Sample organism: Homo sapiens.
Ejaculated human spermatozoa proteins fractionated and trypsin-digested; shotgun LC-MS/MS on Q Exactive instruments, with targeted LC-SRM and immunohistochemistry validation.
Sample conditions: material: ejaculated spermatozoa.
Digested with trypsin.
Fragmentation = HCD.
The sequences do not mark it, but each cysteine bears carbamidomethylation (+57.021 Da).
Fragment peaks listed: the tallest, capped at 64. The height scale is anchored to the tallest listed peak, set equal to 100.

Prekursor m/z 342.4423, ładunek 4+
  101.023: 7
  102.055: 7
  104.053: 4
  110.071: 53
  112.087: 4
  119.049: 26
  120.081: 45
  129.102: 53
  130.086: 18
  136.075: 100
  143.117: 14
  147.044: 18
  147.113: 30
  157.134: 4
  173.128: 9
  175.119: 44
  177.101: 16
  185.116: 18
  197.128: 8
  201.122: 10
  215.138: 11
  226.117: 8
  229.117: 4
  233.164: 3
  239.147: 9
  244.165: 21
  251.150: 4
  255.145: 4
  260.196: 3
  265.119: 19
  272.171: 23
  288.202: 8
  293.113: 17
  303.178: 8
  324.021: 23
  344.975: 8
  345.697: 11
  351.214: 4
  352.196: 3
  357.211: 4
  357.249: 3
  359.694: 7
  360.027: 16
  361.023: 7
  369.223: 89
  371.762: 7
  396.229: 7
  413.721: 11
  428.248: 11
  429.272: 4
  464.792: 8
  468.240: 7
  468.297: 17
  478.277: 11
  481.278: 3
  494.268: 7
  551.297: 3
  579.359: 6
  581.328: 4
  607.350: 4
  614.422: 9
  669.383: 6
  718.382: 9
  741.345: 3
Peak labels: y1 +R 175.119, y2 +P 272.171, y3 +P 369.223, y3^2 185.116, y4 +V 468.297, y5^2 +H 303.178, y8^2 +KDI 481.278, b2 +YE 293.113, y2-NH3 255.145, y3-H2O 351.214, y3-NH3 352.196, a2 265.119, int. VP 197.128, int. DI-CO 201.122, int. DI 229.117, int. IH 251.150, int. IKD 357.211, int. KDIH 494.268, imm(E) 102.055, imm(H) 110.071, imm(R-NH3) 112.087, imm(Y) 136.075
Possible identities:
1. YEIKDIHVPPR	99%
Mods: none | Precursor mass error: -0.3 ppm | Explained intensity: 48% | Bond coverage: 7 of 10 | Order taken from the database: Y1-E2, K4-I6